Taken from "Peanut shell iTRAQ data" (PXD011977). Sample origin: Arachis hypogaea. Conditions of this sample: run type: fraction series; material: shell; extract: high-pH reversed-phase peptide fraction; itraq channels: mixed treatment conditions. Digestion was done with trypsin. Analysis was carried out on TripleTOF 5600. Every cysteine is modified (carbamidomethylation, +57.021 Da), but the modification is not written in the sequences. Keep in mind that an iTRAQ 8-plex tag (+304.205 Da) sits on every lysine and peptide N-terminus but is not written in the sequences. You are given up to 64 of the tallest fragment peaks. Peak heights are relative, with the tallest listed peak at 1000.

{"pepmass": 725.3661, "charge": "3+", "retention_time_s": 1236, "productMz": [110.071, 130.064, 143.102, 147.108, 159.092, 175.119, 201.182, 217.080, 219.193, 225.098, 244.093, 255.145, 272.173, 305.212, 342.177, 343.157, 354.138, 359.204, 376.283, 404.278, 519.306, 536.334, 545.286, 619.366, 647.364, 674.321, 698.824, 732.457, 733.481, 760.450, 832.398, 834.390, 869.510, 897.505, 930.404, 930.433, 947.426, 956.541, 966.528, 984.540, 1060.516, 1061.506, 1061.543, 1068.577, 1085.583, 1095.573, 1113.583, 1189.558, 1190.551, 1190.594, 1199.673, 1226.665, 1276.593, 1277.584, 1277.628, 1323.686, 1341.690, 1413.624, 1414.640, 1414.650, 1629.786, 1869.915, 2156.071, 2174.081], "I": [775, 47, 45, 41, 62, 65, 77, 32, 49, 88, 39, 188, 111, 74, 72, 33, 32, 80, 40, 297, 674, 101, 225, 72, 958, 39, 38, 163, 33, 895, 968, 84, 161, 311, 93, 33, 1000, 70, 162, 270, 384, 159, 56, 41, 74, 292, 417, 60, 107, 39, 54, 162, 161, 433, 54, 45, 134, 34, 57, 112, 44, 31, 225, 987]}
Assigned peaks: imm(H) at 110.07 | imm(W) at 159.09 | y1 at 175.12 | int SE at 217.08 | int HS at 225.10 | int DQ at 244.09 | y2-NH3 at 255.15 | y2 at 272.17 | cleaved tag at 305.21 | y3-NH3 at 342.18 | int HSE at 354.14 | y3 at 359.20 | a1 at 376.28 | b1 at 404.28 | b2 at 519.31 | y4 at 545.29 | a3 at 619.37 | b3 at 647.36 | y5 at 674.32 | y12-NH3 2+ at 698.82 | a4 at 732.46 | b4 at 760.45 | y7 at 832.40 | a5 at 869.51 | b5 at 897.51 | y8-NH3 at 930.40 | y8 at 947.43 | a6 at 956.54 | b6-H2O at 966.53 | b6 at 984.54 | y9 at 1060.52 | a7 at 1085.58 | b7-H2O at 1095.57 | b7 at 1113.58 | y10 at 1189.56 | y10 M+1 at 1190.55 | b8 at 1226.67 | y11 at 1276.59 | b9-H2O at 1323.69 | b9 at 1341.69 | y12 at 1413.62
Matches:
* VDQLHSEIN(deam)GTEWSPR picked at isotope +1 (90%)
Bonds covered: 14 of 15 | Residues the ladder does not order: G10-T11